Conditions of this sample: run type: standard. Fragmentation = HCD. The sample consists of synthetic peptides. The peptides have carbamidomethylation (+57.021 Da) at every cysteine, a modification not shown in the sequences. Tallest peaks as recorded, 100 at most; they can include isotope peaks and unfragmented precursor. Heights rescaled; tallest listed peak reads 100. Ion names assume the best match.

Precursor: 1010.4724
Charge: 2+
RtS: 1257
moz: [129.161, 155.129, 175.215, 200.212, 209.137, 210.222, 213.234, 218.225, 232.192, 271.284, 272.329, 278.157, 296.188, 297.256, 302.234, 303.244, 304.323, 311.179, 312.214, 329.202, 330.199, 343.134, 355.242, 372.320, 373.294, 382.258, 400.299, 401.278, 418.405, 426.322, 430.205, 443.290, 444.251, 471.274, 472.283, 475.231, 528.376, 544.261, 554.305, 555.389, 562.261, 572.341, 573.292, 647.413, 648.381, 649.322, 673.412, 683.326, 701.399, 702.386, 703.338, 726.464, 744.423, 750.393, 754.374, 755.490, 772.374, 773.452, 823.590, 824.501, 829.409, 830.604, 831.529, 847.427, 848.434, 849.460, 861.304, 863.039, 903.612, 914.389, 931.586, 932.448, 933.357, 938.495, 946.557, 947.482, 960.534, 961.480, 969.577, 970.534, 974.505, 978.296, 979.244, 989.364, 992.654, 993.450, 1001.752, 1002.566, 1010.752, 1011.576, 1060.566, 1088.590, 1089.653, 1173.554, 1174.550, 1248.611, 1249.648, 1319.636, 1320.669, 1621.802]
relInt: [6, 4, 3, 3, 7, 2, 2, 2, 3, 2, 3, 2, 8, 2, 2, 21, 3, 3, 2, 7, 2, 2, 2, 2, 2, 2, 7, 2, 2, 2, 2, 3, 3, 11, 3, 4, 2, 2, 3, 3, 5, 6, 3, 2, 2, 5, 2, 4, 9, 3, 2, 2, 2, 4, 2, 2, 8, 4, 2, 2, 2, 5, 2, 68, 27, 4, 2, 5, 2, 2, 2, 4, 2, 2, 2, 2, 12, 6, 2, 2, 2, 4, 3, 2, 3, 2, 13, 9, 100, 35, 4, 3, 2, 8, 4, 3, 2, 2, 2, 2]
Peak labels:
- 475.231: y5
- 562.261: y6 +S
- 772.374: b8
- 1173.554: b11 +CQL
- 683.326: b7-H2O
- 754.374: b8-H2O
- 914.389: b9-H2O
- 1174.550: b11 M+1
Best candidate: KAEAATEACQLPTSSGDAGR
Conf.: 0.60